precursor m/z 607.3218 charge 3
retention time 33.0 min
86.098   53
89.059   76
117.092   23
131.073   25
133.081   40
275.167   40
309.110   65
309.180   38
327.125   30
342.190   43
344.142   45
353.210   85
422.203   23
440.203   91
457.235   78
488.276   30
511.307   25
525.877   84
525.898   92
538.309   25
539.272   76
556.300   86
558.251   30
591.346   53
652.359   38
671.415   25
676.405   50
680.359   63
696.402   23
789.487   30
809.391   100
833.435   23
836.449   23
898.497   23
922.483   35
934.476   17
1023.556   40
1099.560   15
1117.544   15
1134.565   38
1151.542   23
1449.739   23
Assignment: (cam)-QSALVLQTIEEYLQK - low
Measured neutral mass: 1818.944 Da
Interpreted peaks:
275.167	y(2)
680.359	y(5)
809.391	y(6)
922.483	y(7)
1023.556	y(8)
457.235	b(4)
556.300	b(5)
898.497	b(8)
1134.565	y(9)-NH3
327.125	b(3)-NH3
440.203	b(4)-NH3
539.272	b(5)-NH3
652.359	b(6)-NH3
86.098	immonium L/I

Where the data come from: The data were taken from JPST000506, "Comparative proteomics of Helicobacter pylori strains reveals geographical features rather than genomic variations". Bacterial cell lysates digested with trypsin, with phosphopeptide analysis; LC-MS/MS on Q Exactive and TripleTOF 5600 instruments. Conditions of this sample: organism: Helicobacter pylori. Protease for the digest: trypsin.